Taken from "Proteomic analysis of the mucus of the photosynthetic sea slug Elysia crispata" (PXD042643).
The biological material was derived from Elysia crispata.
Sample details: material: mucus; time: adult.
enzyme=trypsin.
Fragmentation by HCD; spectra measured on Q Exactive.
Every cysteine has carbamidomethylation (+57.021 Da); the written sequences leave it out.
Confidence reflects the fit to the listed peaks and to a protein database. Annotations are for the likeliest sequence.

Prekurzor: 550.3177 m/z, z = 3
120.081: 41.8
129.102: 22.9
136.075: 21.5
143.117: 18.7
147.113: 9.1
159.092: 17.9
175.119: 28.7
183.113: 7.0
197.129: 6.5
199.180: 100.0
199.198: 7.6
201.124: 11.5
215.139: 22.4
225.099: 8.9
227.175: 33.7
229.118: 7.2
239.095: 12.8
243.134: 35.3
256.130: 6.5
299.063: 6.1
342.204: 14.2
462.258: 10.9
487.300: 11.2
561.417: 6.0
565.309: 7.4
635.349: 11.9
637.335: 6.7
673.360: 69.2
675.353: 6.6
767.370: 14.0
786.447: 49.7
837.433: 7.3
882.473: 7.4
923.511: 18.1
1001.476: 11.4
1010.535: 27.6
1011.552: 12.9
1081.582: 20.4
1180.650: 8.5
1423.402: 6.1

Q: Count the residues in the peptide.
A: Length: 15 residues.

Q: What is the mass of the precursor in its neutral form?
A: 1647.931 Da, where the mass equals 3 times (m/z − 1.00728).

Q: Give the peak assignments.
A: 175.119 [y1], 199.180 [a2], 201.124 [internal-EV-CO], 215.139 [internal-LE-CO], 225.099 [internal-SH], 227.175 [b2], 229.118 [internal-EV], 243.134 [internal-LE], 342.204 [internal-LEV], 462.258 [y8++], 487.300 [y4], 673.360 [y6], 786.447 [y7], 923.511 [y8], 1010.535 [y9], 1081.582 [y10], 1180.650 [y11]

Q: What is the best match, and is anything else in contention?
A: LILEVASHLGENVVR, secure, 99%

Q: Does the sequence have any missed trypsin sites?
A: None.

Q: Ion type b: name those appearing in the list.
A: b2.

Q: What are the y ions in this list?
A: y1, y4, y6, y7, y8, y9, y10 and y11.